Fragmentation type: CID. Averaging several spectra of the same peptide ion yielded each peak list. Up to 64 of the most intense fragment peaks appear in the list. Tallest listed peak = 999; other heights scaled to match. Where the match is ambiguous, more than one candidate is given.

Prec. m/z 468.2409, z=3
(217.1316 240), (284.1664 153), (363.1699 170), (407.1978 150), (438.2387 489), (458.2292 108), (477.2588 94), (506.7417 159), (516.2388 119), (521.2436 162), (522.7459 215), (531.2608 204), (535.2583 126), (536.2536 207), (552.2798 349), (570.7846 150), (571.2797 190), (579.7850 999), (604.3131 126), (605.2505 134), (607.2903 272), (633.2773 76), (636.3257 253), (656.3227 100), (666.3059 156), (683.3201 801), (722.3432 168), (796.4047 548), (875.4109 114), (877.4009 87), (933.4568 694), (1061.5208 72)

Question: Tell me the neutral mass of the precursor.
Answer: 1401.701 Da, i.e. (m/z − 1.00728) × 3.

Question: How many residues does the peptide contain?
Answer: 12 residues.

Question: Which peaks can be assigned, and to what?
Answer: 284.1664 y2 +HK; 438.2387 y4 +PG; 552.2798 y5 +N; 683.3201 y6 +M; 796.4047 y7 +I; 933.4568 y8 +H; 1061.5208 y9 +Q; 531.2608 y9²⁺; 579.7850 y10²⁺ +P; 636.3257 y11²⁺ +L; 607.2903 b5; 535.2583 y5-NH3; 571.2797 y10-NH3²⁺; 522.7459 b9-H2O²⁺; 217.1316 a2; 363.1699 internal PQH

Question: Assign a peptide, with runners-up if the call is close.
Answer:
1. MLPQHIMNPGHK, secure

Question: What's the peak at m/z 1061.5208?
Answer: m/z 1061.5208 corresponds to y9, i.e. the last 9 residues (QHIMNPGHK), charge 1+.

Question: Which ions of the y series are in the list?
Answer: y2, y4, y5, y6, y7, y8, y9, y10 and y11.

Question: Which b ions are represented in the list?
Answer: b5.